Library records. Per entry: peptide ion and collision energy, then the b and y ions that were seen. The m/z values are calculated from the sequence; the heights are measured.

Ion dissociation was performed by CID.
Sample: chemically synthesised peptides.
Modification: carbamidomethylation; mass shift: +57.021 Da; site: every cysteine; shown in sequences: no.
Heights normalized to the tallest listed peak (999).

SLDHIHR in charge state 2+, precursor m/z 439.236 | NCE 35
175.119 423 y1
201.123 211 b2
281.664 999 y4++
312.178 730 y2
316.150 135 b3
339.178 864 y5++
395.720 230 y6++
425.262 711 y3
453.209 250 b4
562.321 442 y4
566.293 384 b5
677.348 788 y5
703.352 403 b6

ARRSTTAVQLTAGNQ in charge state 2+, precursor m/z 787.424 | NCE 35
261.119 20 y2
318.141 20 y3
384.247 50 b3
389.178 50 y4
422.243 20 b8++
471.279 20 b4
486.273 90 b9++
490.226 40 y5
542.815 30 b10++
572.326 20 b5
593.339 90 b11++
603.310 40 y6
628.857 40 b12++
657.368 110 b13++
673.374 20 b6
673.855 20 y13++
714.389 999 b14++
731.368 50 y7
744.411 40 b7
843.480 50 b8
901.474 10 y9
971.538 30 b9
1084.622 20 b10
1185.670 40 b11
1313.728 10 b13
1346.702 20 y13
1427.771 20 b14

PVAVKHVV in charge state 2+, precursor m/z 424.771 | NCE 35
197.128 330 b2
217.155 90 y2
268.166 140 b3
316.698 30 b6++
326.711 70 y6++
354.214 160 y3
366.232 999 b7++
367.234 360 b4
376.245 100 y7++
482.309 110 y4
495.329 60 b5
581.377 130 y5
632.388 30 b6
652.414 949 y6
731.456 40 b7
751.482 100 y7

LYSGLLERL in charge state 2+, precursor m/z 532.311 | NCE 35
277.155 350 b2
288.203 120 y2
364.187 100 b3
394.237 50 y7++
417.246 300 y3
421.208 30 b4
466.764 380 b8++
475.769 70 y8++
643.414 60 y5
647.376 120 b6
700.435 130 y6
776.419 40 b7
787.467 999 y7
932.520 40 b8
950.531 30 y8

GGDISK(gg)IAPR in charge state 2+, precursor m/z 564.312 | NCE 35
175.119 50 y1
230.077 70 b3
272.172 769 y2
343.209 699 y3
349.719 20 y5++
393.211 110 b7++
430.193 60 b5
449.777 220 y7++
456.293 380 y4
477.256 10 b9++
507.291 649 y8++
535.801 200 y9++
672.331 190 b6
698.431 150 y5
785.415 999 b7
856.452 689 b8
898.547 10 y7
953.505 30 b9

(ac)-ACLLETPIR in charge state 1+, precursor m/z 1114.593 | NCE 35
385.256 270 y3
387.170 579 b3
486.303 999 y4
500.254 719 b4
615.346 100 y5
629.296 100 b5
728.430 120 y6
730.344 150 b6
827.397 80 b7
841.514 190 y7
940.481 70 b8
1001.545 250 y8

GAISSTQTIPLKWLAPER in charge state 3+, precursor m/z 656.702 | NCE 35
242.150 40 b3
329.182 50 b4
386.211 10 y6++
401.214 110 y3
416.214 10 b5
450.259 40 y7++
472.251 230 y4
517.262 10 b6
555.327 300 y9++
585.336 70 y5
599.346 10 b12++
611.869 180 y10++
645.320 450 b7
692.385 70 b13++
726.422 120 y12++
746.368 40 b8
748.927 210 b14++
771.415 50 y6
776.946 240 y13++
784.446 130 b15++
820.462 370 y14++
859.452 90 b9
863.978 999 y15++
920.520 100 y16++
1069.589 20 b11

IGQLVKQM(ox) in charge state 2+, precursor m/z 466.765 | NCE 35
166.053 330 y1
171.113 50 b2
261.141 50 y4++
294.112 150 y2
299.171 659 b3
320.213 20 b6++
381.713 360 y6++
384.242 280 b7++
410.223 290 y7++
412.255 450 b4
422.207 879 y3
511.324 350 b5
521.275 999 y4
634.359 779 y5
639.419 80 b6
762.418 60 y6
767.477 360 b7
819.439 170 y7